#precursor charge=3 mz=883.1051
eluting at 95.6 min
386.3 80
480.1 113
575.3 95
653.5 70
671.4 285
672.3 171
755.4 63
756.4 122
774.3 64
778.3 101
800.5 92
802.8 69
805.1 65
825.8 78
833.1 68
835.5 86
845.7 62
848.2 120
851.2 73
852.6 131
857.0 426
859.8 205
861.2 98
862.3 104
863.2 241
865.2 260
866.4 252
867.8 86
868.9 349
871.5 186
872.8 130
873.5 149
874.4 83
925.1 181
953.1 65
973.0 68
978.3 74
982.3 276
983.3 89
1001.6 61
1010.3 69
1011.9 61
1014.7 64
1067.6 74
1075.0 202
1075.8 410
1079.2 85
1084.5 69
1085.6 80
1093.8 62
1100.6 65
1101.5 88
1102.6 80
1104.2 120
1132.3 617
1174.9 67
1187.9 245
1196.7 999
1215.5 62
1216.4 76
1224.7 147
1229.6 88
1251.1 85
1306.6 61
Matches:
#1 [+57.0215]-AKELWDTLYQLETDKFEFGEK - speculative, 35%
#2 AKE[+57.0215]LWDTLYQLETDKFEFGEK - speculative, 30%
#3 AK[+57.0215]ELWDTLYQLETDKFEFGEK - speculative, 20%
Positional isomers that this scan does not fully resolve.
Organism: Mus musculus | Neutral mass: 2646.293 Da
Labelled peaks, taking the likeliest candidate:
y4	480.1
y6	756.4
y9	1100.6
y10	1229.6
y17++	1075.0
b3	386.3
b6	800.5
b8	1014.7
b10++	653.5
b12++	774.3
b17++	1084.5
y16-H2O++	973.0
b17-H2O++	1075.8
b14-H2O++ or a7	873.5
y16++ or y8-NH3	982.3
b20++ or y20-H2O++	1251.1

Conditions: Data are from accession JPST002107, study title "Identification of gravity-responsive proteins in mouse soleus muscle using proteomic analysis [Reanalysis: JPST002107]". The sample was sourced from Mus musculus. Proteins were digested with trypsin. The peptide ions were fragmented by CID; the mass spectrometer was LTQ Orbitrap Elite. Fragment masses are of low resolution, good to about 0.5 m/z.